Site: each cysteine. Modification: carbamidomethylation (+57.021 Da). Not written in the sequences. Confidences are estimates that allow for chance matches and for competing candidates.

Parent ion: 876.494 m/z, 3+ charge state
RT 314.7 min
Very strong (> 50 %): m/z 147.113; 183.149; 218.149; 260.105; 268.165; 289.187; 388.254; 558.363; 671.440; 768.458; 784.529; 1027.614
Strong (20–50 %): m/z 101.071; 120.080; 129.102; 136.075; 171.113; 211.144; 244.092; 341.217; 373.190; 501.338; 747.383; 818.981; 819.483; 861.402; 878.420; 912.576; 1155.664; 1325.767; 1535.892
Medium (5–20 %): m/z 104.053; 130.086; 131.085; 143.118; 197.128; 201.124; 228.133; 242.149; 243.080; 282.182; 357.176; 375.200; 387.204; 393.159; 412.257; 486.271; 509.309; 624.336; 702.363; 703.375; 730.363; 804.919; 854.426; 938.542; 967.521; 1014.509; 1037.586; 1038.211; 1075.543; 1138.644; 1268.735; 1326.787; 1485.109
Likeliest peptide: VCLLNFMITPLGLQDQLLGIVAAK [99%]
PTMs: only the fixed ones
Formula: C120H203N29O32S2
Monoisotopic mass: 2626.4590 Da
Intensity explained: 89%
Bond coverage: 20 of 23
From protein: Dynein axonemal heavy chain 3 (DNAH3, Q8TD57)
Observed mass: 2626.460 Da
Order not shown by the fragments: V1-C2, N5-F6, P10-L11
Interpreted peaks: y(1) 147.113, y(2) 218.149, y(3) 289.187, y(4) 388.254, y(5) 501.338, y(6) 558.363, y(7) 671.440, y(8) 784.529, y(9) 912.576, y(10) 1027.614, y(11) 1155.664, y(12) 1268.735, y(13) 1325.767, y(15) 1535.892, y(15)^2 768.458, y(16)^2 818.981, b(2) 260.105, b(3) 373.190, b(4) 486.271, b(6) 747.383, b(7) 878.420, y(1)-18 129.102, y(1)-17 130.086, y(2)-17 201.124, y(11)-17 1138.644, b(6)-17 730.363, b(7)-17 861.402, b(9)-17 1075.543, internal LG-28 143.118, internal LG 171.113, internal PL-28 183.149, internal PL 211.144, internal LN 228.133, internal LQ 242.149, internal QD 244.092, internal PLG 268.165, internal LLN 341.217, internal LQD 357.176, internal LNF 375.200, internal CLL 387.204, internal NFM 393.159, internal LGLQ 412.257, internal PLGLQ 509.309, internal PLGLQD 624.336, imm. Q 101.071, imm. M 104.053, imm. F 120.080, y(16)^2+i 819.483

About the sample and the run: The sample analysed here came from Homo sapiens. Sample conditions: material: ejaculated spermatozoa. Cleaved with trypsin. The fragmentation method was HCD.